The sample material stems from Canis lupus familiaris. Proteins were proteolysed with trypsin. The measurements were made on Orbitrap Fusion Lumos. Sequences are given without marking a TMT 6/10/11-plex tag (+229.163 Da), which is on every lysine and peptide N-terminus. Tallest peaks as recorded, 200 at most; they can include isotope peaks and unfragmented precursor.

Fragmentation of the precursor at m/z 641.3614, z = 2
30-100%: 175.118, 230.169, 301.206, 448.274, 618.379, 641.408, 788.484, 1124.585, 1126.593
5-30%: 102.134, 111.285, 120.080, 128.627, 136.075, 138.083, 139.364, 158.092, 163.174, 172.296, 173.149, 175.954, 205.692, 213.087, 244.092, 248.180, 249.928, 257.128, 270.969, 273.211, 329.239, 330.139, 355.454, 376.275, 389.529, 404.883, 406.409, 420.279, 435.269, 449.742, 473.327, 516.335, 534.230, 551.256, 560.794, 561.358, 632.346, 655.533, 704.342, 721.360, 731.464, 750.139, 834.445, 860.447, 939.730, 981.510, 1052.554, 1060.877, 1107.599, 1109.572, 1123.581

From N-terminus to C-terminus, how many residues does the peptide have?
10 residues.

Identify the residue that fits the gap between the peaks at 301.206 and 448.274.
The gap equals 147.068 and corresponds to phenylalanine (F), which has a residue mass of 147.068.

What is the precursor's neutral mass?
Evaluating 2 × (m/z − 1.00728) gives 1280.708 Da.

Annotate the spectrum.
175.118 (y1) | 551.256 (y5) | 721.360 (y7) | 834.445 (y8) | 981.510 (y9) | 301.206 (b1) | 448.274 (b2) | 561.358 (b3) | 618.379 (b4) | 731.464 (b5) | 788.484 (b6) | 1107.599 (b9) | 158.092 (y1-NH3) | 330.139 (y3-NH3) | 534.230 (y5-NH3) | 273.211 (a1) | 420.279 (a2) | 120.080 (immonium F) | 230.169 (intact tag)

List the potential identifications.
AFIGIGFGDR
Reliability: 99%

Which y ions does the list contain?
y1, y5, y7, y8 and y9.

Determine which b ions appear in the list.
b1, b2, b3, b4, b5, b6 and b9.